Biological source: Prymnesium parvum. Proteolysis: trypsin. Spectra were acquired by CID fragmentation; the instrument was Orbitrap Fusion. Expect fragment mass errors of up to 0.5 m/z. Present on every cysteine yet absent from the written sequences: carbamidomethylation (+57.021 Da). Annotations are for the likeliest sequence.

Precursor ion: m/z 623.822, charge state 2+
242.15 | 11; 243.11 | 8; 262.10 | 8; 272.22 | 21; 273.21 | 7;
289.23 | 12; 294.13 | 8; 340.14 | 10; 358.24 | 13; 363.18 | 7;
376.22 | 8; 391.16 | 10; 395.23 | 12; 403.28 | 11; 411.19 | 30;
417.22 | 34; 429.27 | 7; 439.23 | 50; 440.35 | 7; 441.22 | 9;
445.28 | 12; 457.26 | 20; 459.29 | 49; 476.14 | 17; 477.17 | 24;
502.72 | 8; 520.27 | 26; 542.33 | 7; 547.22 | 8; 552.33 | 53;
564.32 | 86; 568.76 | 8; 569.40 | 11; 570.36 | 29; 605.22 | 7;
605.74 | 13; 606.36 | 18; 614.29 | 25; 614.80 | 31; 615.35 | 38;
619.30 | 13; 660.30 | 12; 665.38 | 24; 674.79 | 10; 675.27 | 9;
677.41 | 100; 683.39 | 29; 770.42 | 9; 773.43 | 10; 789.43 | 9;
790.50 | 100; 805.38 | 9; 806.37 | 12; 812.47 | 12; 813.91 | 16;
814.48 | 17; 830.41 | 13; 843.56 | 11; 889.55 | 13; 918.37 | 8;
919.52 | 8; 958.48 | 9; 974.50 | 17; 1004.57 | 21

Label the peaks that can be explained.
y5 677.41 | y6 790.50 | y4 564.32 | b5-H2O 552.33 | b4-H2O 439.23 | y3 417.22 | prec-H2O++ 614.80 | b5 570.36 | b6 683.39 | b6-H2O 665.38 | y8 1004.57 | y2-NH3 272.22 | b4 457.26 | b3 358.24 | b7 830.41 | y7 889.55 | y2 289.23 | y7++ 445.28 | b7-H2O 812.47 | b3-H2O 340.14 | y6-NH3 773.43 | b8 958.48 | y4-NH3 547.22 | y8++ 502.72 | a4 429.27 | b4-H2O isotope 440.35 | a5 542.33

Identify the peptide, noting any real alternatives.
  ELDVLLM(ox)QNR	secure